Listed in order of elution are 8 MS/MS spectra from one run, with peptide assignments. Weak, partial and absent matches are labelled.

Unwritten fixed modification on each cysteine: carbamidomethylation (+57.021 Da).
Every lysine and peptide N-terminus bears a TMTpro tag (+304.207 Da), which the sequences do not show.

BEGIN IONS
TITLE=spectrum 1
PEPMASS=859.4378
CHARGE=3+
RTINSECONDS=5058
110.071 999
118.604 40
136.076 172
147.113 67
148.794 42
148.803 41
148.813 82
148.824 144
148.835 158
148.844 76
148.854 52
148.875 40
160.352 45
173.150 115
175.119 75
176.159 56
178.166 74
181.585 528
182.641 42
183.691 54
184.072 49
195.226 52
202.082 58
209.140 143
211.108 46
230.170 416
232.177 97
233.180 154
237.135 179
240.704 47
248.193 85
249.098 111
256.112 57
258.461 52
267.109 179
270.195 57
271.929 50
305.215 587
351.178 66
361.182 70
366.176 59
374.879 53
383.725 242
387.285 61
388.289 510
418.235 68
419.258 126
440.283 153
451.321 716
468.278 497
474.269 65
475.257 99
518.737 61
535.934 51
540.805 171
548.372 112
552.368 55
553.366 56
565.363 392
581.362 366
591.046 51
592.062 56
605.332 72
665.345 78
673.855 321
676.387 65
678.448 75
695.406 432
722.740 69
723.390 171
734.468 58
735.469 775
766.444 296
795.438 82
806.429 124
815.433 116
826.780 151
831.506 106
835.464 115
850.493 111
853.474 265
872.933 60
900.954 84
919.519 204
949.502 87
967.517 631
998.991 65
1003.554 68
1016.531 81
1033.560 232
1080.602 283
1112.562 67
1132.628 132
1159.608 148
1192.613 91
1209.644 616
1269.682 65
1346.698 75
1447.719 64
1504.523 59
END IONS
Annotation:
mz,ion
451.321,y1
565.363,y2
678.448,y3
735.469,y4
850.493,y5
468.278,b1
581.362,b2
695.406,b3
766.444,b4
853.474,b5
967.517,b6
1080.602,b7
1209.644,b8
1346.698,b9
673.855,b9++
723.390,b10++
919.519,y6-H3PO4
1033.560,y7-H3PO4
1132.628,y8-H3PO4
1269.682,y9-H3PO4
835.464,b5-H2O
949.502,b6-H2O
1192.613,b8-NH3
665.345,b9-NH3++
900.954,b14-H3PO4++
440.283,a1
553.366,a2
826.780,p-H3PO4+++
184.072,internal SN-H2O
202.082,internal SN
209.140,internal HV-CO
237.135,internal HV
249.098,internal EH-H2O
267.109,internal EH
351.178,internal HVN
366.176,internal EHV
110.071,Imm-H
136.076,Imm-Y
305.215,whole tag
Peptide candidates:
  YINASNLEHVNS(ph)N(deam)GINK	90%
Precursor error: -0.5 ppm | Protein match: Regulator of chromosome condensation-PP1-interacting protein (PF3D7_0919900, Q8I2V4) | Residues: 3062-3078 | Taxon: Plasmodium falciparum

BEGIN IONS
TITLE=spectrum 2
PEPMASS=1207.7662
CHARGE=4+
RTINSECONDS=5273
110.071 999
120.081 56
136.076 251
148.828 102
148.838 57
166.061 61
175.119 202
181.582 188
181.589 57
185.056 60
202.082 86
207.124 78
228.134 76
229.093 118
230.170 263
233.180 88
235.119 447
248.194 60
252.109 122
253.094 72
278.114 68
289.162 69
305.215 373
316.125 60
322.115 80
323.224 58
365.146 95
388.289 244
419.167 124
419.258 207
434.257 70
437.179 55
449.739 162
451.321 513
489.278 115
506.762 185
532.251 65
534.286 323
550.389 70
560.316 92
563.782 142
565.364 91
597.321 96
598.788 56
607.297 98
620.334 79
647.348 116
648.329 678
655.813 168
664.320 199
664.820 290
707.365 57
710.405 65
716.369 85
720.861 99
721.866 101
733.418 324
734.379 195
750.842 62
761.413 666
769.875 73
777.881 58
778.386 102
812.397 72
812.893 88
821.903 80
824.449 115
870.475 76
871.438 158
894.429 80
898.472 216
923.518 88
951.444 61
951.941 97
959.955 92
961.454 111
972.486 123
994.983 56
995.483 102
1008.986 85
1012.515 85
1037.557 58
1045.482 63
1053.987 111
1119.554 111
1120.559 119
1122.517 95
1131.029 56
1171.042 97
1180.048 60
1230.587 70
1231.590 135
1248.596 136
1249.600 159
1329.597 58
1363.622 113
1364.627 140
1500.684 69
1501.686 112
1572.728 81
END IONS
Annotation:
mz,ion
175.119,y1
289.162,y2
489.278,y4
560.316,y5
647.348,y6
734.379,y7
871.438,y8
972.486,y9
1119.554,y10
1248.596,y11
1363.622,y12
1500.684,y13
750.842,y13++
419.258,b1
534.286,b2
648.329,b3
761.413,b4
898.472,b5
449.739,b5++
1012.515,b6
506.762,b6++
563.782,b7++
607.297,b8++
664.320,b9++
720.861,b10++
777.881,b11++
959.955,b14++
716.369,y7-H2O
1230.587,y11-H2O
995.483,b6-NH3
598.788,b8-NH3++
655.813,b9-NH3++
812.397,b12-H2O++
812.893,b12-NH3++
951.444,b14-NH3++
1249.600,b19-H3PO4++
620.334,a3
733.418,a4
870.475,a5
202.082,internal NS
207.124,internal PH-CO
228.134,internal NI
229.093,internal NN
235.119,internal PH
252.109,internal HN
253.094,internal HD
278.114,internal YN
316.125,internal NNS
365.146,internal NSY
110.071,Imm-H
120.081,Imm-F
136.076,Imm-Y
305.215,whole tag
664.820,b9++ M+1
778.386,b11++ M+1
951.941,b14-NH3++ M+1
1120.559,y10 M+1
1364.627,y12 M+1
1501.686,y13 M+1
Peptide candidates:
  NDNIHNNSNINSYNIYPHS(ph)DIS(ph)S(ph)VAHDEFTHSSASINR	40%
  NDNIHNNSNINS(ph)YNIYPHS(ph)DIS(ph)SVAHDEFTHSSASINR	10%
  NDNIHNNSNINS(ph)YNIY(ph)PHS(ph)DISSVAHDEFTHSSASINR	10%
  NDNIHNNSNINSYNIY(ph)PHS(ph)DISS(ph)VAHDEFTHSSASINR	10%
Localization is not certain.

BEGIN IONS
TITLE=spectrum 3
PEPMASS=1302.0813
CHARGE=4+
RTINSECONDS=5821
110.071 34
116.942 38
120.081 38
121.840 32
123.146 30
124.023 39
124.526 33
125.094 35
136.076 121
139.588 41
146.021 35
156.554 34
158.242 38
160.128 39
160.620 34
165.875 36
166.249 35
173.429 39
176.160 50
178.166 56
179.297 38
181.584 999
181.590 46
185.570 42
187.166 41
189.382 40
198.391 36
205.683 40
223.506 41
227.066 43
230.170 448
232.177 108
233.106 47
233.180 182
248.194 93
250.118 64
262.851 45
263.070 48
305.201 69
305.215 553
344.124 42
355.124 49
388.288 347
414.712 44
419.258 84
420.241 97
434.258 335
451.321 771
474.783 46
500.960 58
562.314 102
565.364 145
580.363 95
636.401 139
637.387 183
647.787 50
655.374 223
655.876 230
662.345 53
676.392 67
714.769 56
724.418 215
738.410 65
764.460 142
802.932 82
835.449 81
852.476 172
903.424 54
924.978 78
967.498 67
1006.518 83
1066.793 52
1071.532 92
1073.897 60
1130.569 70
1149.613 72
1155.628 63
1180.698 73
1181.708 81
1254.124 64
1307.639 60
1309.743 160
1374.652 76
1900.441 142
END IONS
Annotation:
mz,ion
451.321,y1
580.363,y2
637.387,y3
724.418,y4
852.476,y5
967.498,y6
1130.569,y7
434.258,b1
562.314,b2
1180.698,b4
1309.743,b5
655.374,b5++
835.449,y5-NH3
738.410,b7-H3PO4++
802.932,b8-H3PO4++
136.076,Imm-Y
305.215,whole tag
655.876,b5++ M+1
1181.708,b4 M+1
Peptide candidates:
  EQKWEPS(ph)EENY(ph)EPAS(ph)EKCETLDENYDQSGEK	40%
  EQKWEPS(ph)EENYEPAS(ph)EKCET(ph)LDENYDQSGEK	30%
  EQKWEPS(ph)EENY(ph)EPASEKCET(ph)LDENYDQSGEK	20%
Localization is not certain.
Protein match: Uncharacterized protein (PF3D7_0410900, Q9U0H9) | Residues: 42-72 | Taxon: Plasmodium falciparum

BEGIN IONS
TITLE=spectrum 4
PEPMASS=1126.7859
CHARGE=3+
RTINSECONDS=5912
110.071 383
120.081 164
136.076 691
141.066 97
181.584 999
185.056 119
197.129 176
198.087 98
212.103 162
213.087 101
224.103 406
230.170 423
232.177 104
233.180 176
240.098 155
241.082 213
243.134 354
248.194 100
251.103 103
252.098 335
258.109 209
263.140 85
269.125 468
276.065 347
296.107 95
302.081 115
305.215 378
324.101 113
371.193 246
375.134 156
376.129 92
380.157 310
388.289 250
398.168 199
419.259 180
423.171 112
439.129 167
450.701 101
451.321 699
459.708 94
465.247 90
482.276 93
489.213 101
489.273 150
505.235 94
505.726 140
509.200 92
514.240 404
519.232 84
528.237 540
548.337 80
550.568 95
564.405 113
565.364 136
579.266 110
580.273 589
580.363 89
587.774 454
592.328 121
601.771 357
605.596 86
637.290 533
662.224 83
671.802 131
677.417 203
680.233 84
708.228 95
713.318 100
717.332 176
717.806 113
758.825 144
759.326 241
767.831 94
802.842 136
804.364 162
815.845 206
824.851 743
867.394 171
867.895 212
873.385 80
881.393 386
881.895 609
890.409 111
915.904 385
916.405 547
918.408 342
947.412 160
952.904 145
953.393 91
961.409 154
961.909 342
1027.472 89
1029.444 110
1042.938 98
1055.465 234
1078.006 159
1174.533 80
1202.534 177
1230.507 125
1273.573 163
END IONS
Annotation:
mz,ion
465.247,b1
580.273,b2
717.332,b3
804.364,b4
918.408,b5
459.708,b5++
1055.465,b6
528.237,b6++
1202.534,b7
601.771,b7++
1273.573,b8
637.290,b8++
767.831,b10++
824.851,b11++
881.393,b12++
961.409,b13++
1042.938,b14++
243.134,y2-H2O
371.193,y3-H2O
450.701,b5-H2O++
519.232,b6-H2O++
758.825,b10-H2O++
815.845,b11-H2O++
952.904,b13-NH3++
890.409,a5
1027.472,a6
1174.533,a7
375.134,internal VCD
376.129,internal CTN
423.171,internal CYV
439.129,internal CDY
489.213,internal CTNL
110.071,Imm-H
120.081,Imm-F
136.076,Imm-Y
305.215,whole tag
759.326,b10-H2O++ M+1
881.895,b12++ M+1
961.909,b13++ M+1
Peptide candidates:
  CDHSNHFACTNLCYVCDYES(ph)AQEI selected as M+1	75%
  CDHSNHFACTNLCYVCDY(ph)ESAQEI selected as M+1	15%
Localization is not certain.
Protein match: Uncharacterized membrane protein (PF07_0086, Q8IBP1) | Residues: 3436-3459 | Taxon: Plasmodium falciparum

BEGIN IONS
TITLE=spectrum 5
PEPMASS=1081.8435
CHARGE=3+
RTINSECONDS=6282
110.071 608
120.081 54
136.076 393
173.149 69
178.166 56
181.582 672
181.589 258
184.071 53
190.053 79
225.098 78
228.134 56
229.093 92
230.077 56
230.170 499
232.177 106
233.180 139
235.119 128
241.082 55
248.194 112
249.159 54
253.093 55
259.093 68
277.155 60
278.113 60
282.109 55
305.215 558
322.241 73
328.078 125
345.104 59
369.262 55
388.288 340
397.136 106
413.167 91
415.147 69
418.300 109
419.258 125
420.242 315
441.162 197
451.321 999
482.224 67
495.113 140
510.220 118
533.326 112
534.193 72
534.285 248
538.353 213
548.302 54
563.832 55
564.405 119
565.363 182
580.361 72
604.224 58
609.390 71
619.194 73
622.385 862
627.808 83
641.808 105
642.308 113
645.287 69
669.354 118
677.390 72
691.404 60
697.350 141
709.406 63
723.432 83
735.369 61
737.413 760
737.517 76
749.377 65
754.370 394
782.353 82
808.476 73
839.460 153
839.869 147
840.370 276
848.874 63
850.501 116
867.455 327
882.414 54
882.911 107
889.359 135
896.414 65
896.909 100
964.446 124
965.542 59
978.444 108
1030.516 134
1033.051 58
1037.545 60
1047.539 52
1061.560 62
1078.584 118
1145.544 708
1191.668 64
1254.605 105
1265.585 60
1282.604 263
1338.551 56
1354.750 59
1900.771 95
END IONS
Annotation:
mz,ion
451.321,y1
565.363,y2
622.385,y3
737.413,y4
850.501,y5
1078.584,y7
1191.668,y8
420.242,b1
534.285,b2
697.350,b3
754.370,b4
867.455,b5
1030.516,b6
1145.544,b7
1282.604,b8
641.808,b8++
848.874,b12++
1061.560,y7-NH3
1265.585,b8-NH3
782.353,b11-H2O++
839.869,b12-H2O++
840.370,b12-NH3++
896.414,b13-H2O++
896.909,b13-NH3++
669.354,a3
839.460,a5
1254.605,a8
225.098,internal DH-CO
228.134,internal LN
229.093,internal NN
235.119,internal HP
249.159,internal LY-CO
253.093,internal DH
277.155,internal LY
278.113,internal NY
415.147,internal PSDD
110.071,Imm-H
136.076,Imm-Y
305.215,whole tag
642.308,b8++ M+1
Peptide candidates:
  DNYGLYDHPSDDLY(ph)LNNIN(deam)GNK	90%
Precursor error: +1.0 ppm | Protein match: Uncharacterized protein (PF3D7_0410900, Q9U0H9) | Residues: 828-849 | Taxon: Plasmodium falciparum

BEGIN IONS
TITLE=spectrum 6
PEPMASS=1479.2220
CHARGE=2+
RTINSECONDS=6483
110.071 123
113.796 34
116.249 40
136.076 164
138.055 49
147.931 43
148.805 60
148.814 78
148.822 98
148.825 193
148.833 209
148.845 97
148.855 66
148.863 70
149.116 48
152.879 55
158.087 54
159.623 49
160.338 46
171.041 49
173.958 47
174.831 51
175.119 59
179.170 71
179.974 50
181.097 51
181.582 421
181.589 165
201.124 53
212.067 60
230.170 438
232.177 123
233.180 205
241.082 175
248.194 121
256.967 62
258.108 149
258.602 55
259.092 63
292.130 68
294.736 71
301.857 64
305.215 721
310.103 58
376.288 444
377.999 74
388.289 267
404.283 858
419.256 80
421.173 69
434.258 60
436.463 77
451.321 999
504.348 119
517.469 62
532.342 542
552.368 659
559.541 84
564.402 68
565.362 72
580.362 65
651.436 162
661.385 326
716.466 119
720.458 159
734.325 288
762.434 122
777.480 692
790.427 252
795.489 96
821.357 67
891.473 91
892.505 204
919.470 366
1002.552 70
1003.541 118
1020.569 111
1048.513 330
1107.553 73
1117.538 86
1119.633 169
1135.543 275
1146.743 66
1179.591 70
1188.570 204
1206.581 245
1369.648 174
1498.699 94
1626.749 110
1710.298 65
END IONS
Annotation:
mz,ion
451.321,y1
552.368,y2
651.436,y3
404.283,b1
532.342,b2
661.385,b3
790.427,b4
919.470,b5
1048.513,b6
1135.543,b7
1206.581,b8
1369.648,b9
1626.749,b11
720.458,y4-H3PO4
777.480,y5-H3PO4
892.505,y6-H3PO4
1020.569,y7-H3PO4
1119.633,y8-H3PO4
1117.538,b7-H2O
1188.570,b8-H2O
376.288,a1
504.348,a2
762.434,a4
891.473,a5
1107.553,a7
201.124,internal VT
241.082,internal EE-H2O
258.108,internal QE
259.092,internal EE
292.130,internal YQ
421.173,internal YQE
136.076,Imm-Y
305.215,whole tag
Peptide candidates:
  VQEEEESAYQEIVQDGS(ph)VTK selected as M+1	99%
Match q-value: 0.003 | Protein match: Antigen 332, DBL-like protein (PF3D7_1149000, Q8IHN4) | Residues: 984-1003 | Taxon: Plasmodium falciparum

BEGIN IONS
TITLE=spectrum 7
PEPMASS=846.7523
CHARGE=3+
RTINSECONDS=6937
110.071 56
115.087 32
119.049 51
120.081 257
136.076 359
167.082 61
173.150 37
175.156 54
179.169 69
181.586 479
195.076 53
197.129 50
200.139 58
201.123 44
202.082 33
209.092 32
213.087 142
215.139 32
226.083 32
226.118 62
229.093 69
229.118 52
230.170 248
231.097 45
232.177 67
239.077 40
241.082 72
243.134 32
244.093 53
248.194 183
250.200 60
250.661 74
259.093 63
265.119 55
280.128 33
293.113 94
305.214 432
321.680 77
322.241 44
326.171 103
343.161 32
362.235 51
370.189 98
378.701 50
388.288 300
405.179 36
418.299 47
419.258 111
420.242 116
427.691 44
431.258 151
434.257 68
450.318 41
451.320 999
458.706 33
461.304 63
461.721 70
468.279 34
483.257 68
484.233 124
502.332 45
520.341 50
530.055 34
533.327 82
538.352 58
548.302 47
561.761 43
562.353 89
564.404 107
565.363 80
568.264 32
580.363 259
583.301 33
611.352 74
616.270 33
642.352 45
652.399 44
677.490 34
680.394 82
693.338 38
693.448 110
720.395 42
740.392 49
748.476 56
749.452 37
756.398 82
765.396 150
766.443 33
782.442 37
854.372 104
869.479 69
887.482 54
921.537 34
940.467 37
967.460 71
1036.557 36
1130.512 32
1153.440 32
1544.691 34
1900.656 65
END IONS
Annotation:
mz,ion
451.320,y1
580.363,y2
693.448,y3
921.537,y5
1036.557,y6
362.235,b1
854.372,b5
967.460,b6
1130.512,b7
562.353,y2-H2O
431.258,b2-H3PO4
642.352,b4-H3PO4
756.398,b5-H3PO4
869.479,b6-H3PO4
343.161,internal LDN
136.076,Imm-Y
305.214,whole tag
Peptide candidates:
  GS(ph)PNNIYEELDNNLEK selected as M+1	99%
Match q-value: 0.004 | Protein match: GRIP and coiled-coil domain-containing protein (PF3D7_0305200, O97237) | Residues: 123-138 | Taxon: Plasmodium falciparum

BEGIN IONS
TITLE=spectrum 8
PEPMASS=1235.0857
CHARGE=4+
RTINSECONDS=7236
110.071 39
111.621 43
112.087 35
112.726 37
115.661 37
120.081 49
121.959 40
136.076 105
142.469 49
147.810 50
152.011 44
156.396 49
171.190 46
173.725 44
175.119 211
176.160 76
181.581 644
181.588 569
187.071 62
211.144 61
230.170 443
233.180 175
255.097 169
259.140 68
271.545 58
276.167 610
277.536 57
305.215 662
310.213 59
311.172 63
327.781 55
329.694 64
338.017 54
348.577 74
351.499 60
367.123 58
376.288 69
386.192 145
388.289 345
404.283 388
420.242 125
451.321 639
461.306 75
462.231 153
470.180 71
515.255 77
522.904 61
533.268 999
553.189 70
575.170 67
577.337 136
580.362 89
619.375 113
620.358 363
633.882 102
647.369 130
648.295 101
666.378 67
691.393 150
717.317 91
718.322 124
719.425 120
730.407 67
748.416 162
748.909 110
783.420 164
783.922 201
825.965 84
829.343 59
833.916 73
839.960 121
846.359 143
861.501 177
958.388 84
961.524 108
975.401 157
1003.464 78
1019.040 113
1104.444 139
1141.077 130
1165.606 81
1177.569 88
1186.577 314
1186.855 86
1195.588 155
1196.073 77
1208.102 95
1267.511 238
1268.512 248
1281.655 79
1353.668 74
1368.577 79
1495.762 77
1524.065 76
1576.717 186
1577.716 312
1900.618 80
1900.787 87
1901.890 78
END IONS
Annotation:
mz,ion
175.119,y1
276.167,y2
462.231,y4
533.268,y5
648.295,y6
404.283,b1
620.358,b3
719.425,b4
633.882,b6++
691.393,b7++
748.909,b8++
259.140,y2-NH3
515.255,y5-H2O
717.317,y7-H3PO4
846.359,y8-H3PO4
975.401,y9-H3PO4
1104.444,y10-H3PO4
1267.511,y11-H3PO4
1576.717,y14-H3PO4
829.343,y14-NH3++
783.420,b9-H3PO4++
839.960,b10-H3PO4++
376.288,a1
310.213,internal PIV
112.087,Imm-R-NH3
120.081,Imm-F
136.076,Imm-Y
305.215,whole tag
718.322,y7-H3PO4 M+1
783.922,b9-H3PO4++ M+1
1268.512,y11-H3PO4 M+1
1577.716,y14-H3PO4 M+1
Peptide candidates:
  VTDVKDDDS(ph)LLEDQYSFGNKPIVYEEES(ph)DAGETR selected as M+1	98%
Protein match: Plasmodium RESA N-terminal domain-containing protein (PF3D7_1476300, Q8IK74) | Residues: 515-548 | Taxon: Plasmodium falciparum

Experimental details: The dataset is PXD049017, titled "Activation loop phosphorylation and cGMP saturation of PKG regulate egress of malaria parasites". Sample from Plasmodium falciparum 3D7. Experimental condition: strain: 3D7; material: schizonts; treatment: compound 2 for 2 h then washout for 15 min; extract: phosphopeptides (SMOAC TiO2 and Fe-NTA), high pH reversed-phase fraction; tmt mix: PKG-GFP control, pkg T695A and pkg T695E lines (rapamycin treated), 3 biological x 2 technical replicates; fraction: 4. Cleavage enzyme: trypsin. Precursors were fragmented using HCD; instrument: Orbitrap Eclipse.